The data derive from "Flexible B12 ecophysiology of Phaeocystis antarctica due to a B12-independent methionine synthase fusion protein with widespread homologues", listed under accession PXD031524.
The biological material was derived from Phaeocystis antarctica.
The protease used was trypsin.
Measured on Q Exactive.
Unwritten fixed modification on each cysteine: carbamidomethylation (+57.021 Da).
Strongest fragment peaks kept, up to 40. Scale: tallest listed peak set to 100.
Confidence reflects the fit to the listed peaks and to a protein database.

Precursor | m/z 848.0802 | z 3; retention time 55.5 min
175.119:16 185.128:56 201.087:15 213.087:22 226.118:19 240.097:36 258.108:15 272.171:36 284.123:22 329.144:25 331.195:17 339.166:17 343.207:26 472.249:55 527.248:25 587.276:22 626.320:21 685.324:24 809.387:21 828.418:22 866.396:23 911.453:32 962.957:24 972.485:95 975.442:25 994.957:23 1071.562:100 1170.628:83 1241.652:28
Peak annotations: {"175.119": "y1 +R", "272.171": "y2 +P", "343.207": "y3 +A", "472.249": "y4 +E", "587.276": "y5 +D", "828.418": "y7 +QL", "975.442": "y8 +M[Oxidation]", "809.387": "y14++", "866.396": "y15++ +N", "185.128": "b2 +LA", "911.453": "y8-CH4SO", "329.144": "internal AEQ"}
Call: LAEQLNAANDADNKVM[Oxidation]QLDEAPR 0.90
Mods: oxidation on M16 | Elemental formula: C104H172N32O40S | Error: +2.3 ppm | Intensity explained: 38% | Backbone bonds with an ion: 10 of 22 | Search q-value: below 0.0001 | Taxon: Phaeocystis antarctica